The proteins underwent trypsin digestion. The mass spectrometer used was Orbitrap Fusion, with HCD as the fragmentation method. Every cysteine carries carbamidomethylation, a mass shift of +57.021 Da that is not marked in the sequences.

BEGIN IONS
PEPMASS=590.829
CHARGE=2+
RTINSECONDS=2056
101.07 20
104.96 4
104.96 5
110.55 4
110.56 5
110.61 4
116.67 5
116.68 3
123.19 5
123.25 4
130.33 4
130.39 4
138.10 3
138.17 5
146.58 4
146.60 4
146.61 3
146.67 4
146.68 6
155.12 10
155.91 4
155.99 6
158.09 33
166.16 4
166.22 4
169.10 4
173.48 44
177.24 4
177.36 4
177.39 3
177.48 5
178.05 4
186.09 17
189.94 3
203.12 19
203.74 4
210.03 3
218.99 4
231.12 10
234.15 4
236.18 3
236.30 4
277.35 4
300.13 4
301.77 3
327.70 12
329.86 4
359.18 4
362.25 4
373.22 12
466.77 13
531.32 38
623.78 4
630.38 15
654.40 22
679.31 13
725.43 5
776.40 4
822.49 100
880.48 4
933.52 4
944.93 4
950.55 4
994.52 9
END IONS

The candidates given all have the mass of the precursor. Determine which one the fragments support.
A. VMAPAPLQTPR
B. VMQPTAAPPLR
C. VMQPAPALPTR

C fits best.

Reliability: 0.99
Peak annotations: 373.22 -> y3 +PTR | 654.40 -> y6 +PAL | 327.70 -> y6++ | 725.43 -> y7 +A | 822.49 -> y8 +P | 950.55 -> y9 +Q | 231.12 -> b2 +VM | 359.18 -> b3 +Q | 158.09 -> y1-NH3 | 933.52 -> y9-NH3 | 466.77 -> y9-H2O++ | 203.12 -> a2 | 169.10 -> PA internal | 101.07 -> imm(Q)